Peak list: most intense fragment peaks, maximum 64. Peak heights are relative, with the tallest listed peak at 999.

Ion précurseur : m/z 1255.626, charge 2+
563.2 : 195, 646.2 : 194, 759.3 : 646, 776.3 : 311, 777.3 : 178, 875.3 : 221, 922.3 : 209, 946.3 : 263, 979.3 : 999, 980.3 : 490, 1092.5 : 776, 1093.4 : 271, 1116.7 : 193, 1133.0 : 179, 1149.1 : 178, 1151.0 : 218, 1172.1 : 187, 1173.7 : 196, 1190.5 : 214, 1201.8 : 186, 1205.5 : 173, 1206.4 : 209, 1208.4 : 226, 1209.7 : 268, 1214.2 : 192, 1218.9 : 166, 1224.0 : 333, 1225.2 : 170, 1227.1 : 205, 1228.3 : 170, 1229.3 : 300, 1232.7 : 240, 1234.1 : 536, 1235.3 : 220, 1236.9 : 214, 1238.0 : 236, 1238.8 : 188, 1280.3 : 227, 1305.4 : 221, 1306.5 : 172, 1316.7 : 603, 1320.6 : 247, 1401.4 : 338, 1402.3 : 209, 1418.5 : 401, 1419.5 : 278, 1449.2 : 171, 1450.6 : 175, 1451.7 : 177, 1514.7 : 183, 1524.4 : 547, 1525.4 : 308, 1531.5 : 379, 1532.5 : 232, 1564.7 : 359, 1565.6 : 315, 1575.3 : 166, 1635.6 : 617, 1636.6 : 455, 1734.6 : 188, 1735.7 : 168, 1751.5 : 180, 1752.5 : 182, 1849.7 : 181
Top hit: [Carbamidomethyl]-VGQTAFDVADEDILGYLEELQK, probability 30%
Precursor neutral mass: 2509.237 Da
Peak assignments:
m/z 646.2: y5
m/z 759.3: y6
m/z 776.3: b7
m/z 777.3: b7 isotope
m/z 875.3: b8
m/z 922.3: y7
m/z 946.3: b9
m/z 979.3: y8
m/z 980.3: y8 isotope
m/z 1092.5: y9
m/z 1093.4: y9 isotope
m/z 1149.1: y20^2+
m/z 1190.5: b11
m/z 1205.5: y10
m/z 1305.4: b12
m/z 1306.5: b12 isotope
m/z 1320.6: y11
m/z 1418.5: b13
m/z 1419.5: b13 isotope
m/z 1531.5: b14
m/z 1532.5: b14 isotope
m/z 1564.7: y13
m/z 1565.6: y13 isotope
m/z 1635.6: y14
m/z 1636.6: y14 isotope
m/z 1734.6: b16-17 or y15
m/z 1849.7: y16

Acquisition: enzyme=trypsin. The experiment used CID for fragmentation. Fragment masses are of low resolution, good to about 0.5 m/z.